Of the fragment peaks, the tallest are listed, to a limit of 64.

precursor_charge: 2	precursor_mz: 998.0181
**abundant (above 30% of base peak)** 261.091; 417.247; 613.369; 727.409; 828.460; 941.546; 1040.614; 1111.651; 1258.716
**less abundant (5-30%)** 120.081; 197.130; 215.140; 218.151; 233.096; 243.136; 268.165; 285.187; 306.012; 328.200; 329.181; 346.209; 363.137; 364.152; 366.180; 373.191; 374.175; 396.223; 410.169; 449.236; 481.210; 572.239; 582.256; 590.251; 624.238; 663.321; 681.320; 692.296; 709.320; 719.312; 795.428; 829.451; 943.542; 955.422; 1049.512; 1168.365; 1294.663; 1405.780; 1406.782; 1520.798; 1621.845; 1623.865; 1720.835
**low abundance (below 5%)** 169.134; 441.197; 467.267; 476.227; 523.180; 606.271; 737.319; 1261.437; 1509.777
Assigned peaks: {"218.151": "y2 +AK", "346.209": "y3 +Q", "417.247": "y4 +A", "613.369": "y6 +PV", "727.409": "y7 +N", "828.460": "y8 +T", "941.546": "y9 +L", "1040.614": "y10 +V", "1111.651": "y11 +A", "1258.716": "y12 +F", "1405.780": "y13 +F", "1520.798": "y14 +D", "1621.845": "y15 +T", "261.091": "b2 +ME", "374.175": "b3 +I", "590.251": "b5 +TD", "737.319": "b6 +F", "955.422": "b8 +FA", "328.200": "y3-H2O", "329.181": "y3-NH3", "572.239": "b5-H2O", "719.312": "b6-H2O", "233.096": "a2", "709.320": "a6", "169.134": "int PV-CO", "197.130": "int PV", "215.140": "int IT", "243.136": "int EI", "268.165": "int PVA", "364.152": "int TDF", "366.180": "int FFA", "396.223": "int PVAQ", "410.169": "int DFF", "481.210": "int DFFA", "120.081": "imm(F)", "1406.782": "y13 13C"}
Likeliest peptide: MEITDFFAVLTNPVAQAK
How sure: high
Alternatives: -
Molecular formula: C91H143N21O27S
Mass error: +1.7 ppm
Protein match: CydA, cytochrome d ubiquinol oxidase, subunit I (cydA, Q577R6)
Protein's organism: Brucella abortus
Order taken from the database: M1-E2, P13-V14, A17-K18

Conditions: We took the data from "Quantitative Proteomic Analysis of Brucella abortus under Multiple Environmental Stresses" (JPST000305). Origin (species): Brucella abortus. Recorded for this sample: strain: 104-M; material: cells. Proteins were subjected to digestion with trypsin. Instrument for these spectra: Q Exactive.